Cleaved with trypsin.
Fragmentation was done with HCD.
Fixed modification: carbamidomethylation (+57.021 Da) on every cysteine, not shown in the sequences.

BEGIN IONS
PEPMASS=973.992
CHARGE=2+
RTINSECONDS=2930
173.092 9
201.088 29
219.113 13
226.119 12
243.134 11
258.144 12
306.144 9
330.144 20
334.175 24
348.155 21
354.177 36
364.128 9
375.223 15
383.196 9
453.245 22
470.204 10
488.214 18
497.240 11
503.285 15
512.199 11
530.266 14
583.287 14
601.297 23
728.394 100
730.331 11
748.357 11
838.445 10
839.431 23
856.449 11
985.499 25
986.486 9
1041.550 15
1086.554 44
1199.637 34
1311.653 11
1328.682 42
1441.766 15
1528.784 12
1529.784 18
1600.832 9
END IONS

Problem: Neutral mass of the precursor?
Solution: 1945.969 Da, i.e. (m/z − 1.00728) × 2.

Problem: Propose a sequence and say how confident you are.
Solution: EAFASLELTEQPQQVEK 99%

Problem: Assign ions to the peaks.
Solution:
375.22 → y3 +VEK
503.29 → y4 +Q
728.39 → y6 +PQ
856.45 → y7 +Q
985.50 → y8 +E
1086.55 → y9 +T
1199.64 → y10 +L
1328.68 → y11 +E
1441.77 → y12 +L
1528.78 → y13 +S
201.09 → b2 +EA
348.16 → b3 +F
748.36 → b7
258.14 → y2-H2O
838.45 → y7-H2O
839.43 → y7-NH3
1311.65 → y11-NH3
330.14 → b3-H2O
488.21 → b5-H2O
601.30 → b6-H2O
730.33 → b7-H2O
173.09 → a2
219.11 → internal AF
226.12 → internal QP
243.13 → internal LE
306.14 → internal FAS
354.18 → internal QPQ
453.25 → internal PQQV
1529.78 → y13 iso1

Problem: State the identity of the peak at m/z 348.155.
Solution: The m/z 348.155 peak is b3, meaning the first 3 residues (EAF), charge 1+.